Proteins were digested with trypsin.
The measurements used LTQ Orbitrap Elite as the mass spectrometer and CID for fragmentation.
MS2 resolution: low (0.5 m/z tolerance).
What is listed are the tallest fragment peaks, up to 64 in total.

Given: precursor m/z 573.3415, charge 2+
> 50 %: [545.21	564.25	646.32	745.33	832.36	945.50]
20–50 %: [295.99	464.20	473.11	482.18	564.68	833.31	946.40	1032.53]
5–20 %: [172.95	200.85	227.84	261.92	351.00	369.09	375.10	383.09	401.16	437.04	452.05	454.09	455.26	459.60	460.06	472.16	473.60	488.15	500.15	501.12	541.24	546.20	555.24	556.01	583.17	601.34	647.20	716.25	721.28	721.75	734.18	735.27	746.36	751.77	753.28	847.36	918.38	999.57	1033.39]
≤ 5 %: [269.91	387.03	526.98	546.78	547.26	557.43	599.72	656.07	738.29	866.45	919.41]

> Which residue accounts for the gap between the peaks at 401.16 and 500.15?
The gap amounts to 98.99; the matching residue is valine (V) at residue mass 99.07.

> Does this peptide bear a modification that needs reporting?
None.

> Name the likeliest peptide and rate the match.
LSLSVTGLLDK (prob. 99%)

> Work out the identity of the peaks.
172.95 -> a2; 261.92 -> y2; 295.99 -> b3-H2O; 375.10 -> y3; 383.09 -> b4-H2O; 401.16 -> b4; 464.20 -> y9-H2O 2+; 472.16 -> a5; 473.11 -> y9 2+; 482.18 -> b5-H2O; 488.15 -> y4; 500.15 -> b5; 545.21 -> y5; 546.20 -> y5 M+1; 564.25 -> p-H2O 2+; 583.17 -> b6-H2O; 601.34 -> b6; 646.32 -> y6; 647.20 -> y6 M+1; 745.33 -> y7; 746.36 -> y7 M+1; 753.28 -> b8-H2O; 832.36 -> y8; 833.31 -> y8 M+1; 866.45 -> b9-H2O; 945.50 -> y9; 946.40 -> y9 M+1; 999.57 -> b10; 1032.53 -> y10; 1033.39 -> y10 M+1

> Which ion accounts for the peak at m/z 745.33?
m/z 745.33: y7, the last 7 residues (VTGLLDK), charge 1+.